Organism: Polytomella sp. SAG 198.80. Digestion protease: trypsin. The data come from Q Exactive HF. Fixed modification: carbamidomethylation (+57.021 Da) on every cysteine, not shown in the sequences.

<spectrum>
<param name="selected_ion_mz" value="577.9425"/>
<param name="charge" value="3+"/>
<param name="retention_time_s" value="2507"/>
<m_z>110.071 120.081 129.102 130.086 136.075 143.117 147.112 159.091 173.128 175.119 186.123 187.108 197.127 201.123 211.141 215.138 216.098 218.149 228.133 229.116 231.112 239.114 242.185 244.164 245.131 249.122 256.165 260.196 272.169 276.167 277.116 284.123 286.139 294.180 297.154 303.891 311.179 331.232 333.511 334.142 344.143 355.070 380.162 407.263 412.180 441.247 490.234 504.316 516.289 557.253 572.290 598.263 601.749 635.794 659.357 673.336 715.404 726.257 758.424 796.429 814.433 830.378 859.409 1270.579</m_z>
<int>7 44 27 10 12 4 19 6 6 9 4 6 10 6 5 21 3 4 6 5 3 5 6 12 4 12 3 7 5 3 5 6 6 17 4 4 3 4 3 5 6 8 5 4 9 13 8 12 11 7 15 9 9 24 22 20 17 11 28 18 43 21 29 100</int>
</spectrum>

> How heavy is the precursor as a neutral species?
(m/z − 1.00728) × 3 = 1730.806 Da.

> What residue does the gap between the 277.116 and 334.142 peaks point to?
The observed gap, 57.026, agrees with the residue mass of glycine (G), 57.021.

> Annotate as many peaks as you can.
y1 +K 147.112
y2 +F 294.180
y3 +F 441.247
y4 +M 572.290
y5 +T 673.336
y6 +W 859.409
y10 1270.579
y10^2+ 635.794
b2 +FE 277.116
b3 +G 334.142
y1-H2O 129.102
y1-NH3 130.086
y2-H2O 276.167
a2 249.122
int. GK 186.123
int. PGE 284.123
int. TMF 380.162
int. PGEQ 412.180
imm(F) 120.081
imm(W) 159.091

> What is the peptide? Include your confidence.
FEGKPGEQWTMFFK
ID confidence: 0.99

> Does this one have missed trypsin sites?
Missed sites: 0.